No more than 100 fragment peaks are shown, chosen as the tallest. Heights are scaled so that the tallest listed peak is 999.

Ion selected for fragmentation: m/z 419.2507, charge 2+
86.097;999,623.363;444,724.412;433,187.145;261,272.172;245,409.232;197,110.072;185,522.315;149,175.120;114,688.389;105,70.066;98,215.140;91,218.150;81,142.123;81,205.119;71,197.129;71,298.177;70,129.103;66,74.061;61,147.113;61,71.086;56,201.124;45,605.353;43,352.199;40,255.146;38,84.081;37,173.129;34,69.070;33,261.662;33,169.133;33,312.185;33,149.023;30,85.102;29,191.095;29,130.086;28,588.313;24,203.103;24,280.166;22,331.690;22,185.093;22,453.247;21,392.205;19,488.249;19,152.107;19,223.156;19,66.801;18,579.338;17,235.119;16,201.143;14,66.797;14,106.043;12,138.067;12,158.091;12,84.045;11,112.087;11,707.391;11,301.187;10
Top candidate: ITTLHPR, probability 0.99
Mods: none
Molecular formula: C37H64N12O10
Calculated monoisotopic mass: 836.4868 Da
Error: +0.0 ppm
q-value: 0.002
Source protein: Cell division protein SepF (sepF2, A0ABY3Z9D7)
Location: 118-124
Species: Streptomyces rimosus
Assignments: [(175.120, "y1 +R"), (272.172, "y2 +P"), (409.232, "y3 +H"), (522.315, "y4 +L"), (261.662, "y4(2+)"), (623.363, "y5 +T"), (312.185, "y5(2+)"), (724.412, "y6 +T"), (215.140, "b2 +IT"), (158.091, "y1-NH3"), (255.146, "y2-NH3"), (392.205, "y3-NH3"), (605.353, "y5-H2O"), (707.391, "y6-NH3"), (197.129, "b2-H2O"), (298.177, "b3-H2O"), (187.145, "a2"), (185.093, "internal TT-H2O"), (203.103, "internal TT"), (235.119, "internal HP"), (352.199, "internal TLH"), (453.247, "internal TTLH"), (70.066, "immonium P"), (74.061, "immonium T"), (86.097, "immonium L/I"), (110.072, "immonium H"), (112.087, "immonium R-NH3")]

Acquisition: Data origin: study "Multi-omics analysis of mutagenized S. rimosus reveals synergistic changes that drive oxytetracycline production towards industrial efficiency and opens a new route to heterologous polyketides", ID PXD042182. The sample originates from Streptomyces rimosus subsp. rimosus. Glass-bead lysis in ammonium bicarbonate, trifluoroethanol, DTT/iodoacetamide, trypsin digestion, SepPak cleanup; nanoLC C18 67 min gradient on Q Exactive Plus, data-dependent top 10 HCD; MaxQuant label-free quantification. Sample conditions: material: cells. Digestion protease: trypsin. Where isotope peaks gave a fragment's charge, it was converted to its singly charged m/z.